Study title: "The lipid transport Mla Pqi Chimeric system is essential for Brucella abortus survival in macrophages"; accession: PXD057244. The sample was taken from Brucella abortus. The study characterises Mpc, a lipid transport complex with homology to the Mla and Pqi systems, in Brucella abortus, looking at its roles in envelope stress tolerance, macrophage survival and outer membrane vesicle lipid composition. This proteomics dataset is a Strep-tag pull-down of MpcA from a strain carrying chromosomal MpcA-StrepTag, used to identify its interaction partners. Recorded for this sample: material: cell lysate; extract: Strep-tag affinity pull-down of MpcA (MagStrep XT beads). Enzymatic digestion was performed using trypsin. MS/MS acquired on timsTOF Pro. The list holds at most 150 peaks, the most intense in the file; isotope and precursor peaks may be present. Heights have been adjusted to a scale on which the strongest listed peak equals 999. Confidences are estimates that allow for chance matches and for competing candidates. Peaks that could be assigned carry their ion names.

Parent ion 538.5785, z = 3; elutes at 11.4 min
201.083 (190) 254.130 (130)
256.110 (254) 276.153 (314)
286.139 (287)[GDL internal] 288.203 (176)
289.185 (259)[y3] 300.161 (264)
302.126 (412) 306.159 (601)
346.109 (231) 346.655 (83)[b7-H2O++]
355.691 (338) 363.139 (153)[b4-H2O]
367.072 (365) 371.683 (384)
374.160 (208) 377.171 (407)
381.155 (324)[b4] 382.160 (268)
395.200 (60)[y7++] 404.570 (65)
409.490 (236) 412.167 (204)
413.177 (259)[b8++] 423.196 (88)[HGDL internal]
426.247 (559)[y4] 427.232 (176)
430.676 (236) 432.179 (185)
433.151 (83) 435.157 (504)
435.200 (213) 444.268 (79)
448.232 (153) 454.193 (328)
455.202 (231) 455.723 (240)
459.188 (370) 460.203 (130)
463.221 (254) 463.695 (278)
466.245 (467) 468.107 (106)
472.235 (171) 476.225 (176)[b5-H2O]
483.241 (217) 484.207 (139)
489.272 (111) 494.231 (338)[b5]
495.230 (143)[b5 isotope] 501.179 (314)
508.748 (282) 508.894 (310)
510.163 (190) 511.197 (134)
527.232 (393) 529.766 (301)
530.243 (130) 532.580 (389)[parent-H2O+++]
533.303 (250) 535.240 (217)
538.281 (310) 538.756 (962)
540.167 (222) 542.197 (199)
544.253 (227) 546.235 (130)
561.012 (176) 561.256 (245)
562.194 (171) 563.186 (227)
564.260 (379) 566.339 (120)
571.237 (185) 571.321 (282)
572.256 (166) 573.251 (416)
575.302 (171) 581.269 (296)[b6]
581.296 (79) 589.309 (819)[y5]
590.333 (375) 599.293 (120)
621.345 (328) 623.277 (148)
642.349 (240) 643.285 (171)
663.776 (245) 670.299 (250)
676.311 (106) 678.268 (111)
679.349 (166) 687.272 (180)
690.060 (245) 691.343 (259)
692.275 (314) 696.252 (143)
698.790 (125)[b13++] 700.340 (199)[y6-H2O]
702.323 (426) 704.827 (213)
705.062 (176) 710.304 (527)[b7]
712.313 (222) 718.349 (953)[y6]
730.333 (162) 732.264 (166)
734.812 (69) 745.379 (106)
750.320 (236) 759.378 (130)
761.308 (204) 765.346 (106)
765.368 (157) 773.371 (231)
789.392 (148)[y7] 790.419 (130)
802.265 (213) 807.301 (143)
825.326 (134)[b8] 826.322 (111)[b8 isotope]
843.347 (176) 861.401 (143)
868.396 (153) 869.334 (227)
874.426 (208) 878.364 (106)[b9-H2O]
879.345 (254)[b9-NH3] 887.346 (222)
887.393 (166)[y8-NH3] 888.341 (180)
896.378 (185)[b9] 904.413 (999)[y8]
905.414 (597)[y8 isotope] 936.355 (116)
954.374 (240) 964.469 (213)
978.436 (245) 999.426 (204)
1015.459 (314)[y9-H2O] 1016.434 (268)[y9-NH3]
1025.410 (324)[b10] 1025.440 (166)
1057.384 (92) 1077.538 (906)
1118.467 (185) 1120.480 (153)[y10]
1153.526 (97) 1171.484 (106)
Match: AHGDLSEN[+0.9840]AEYHAAK (moderate)
Observed mass: 1612.714 Da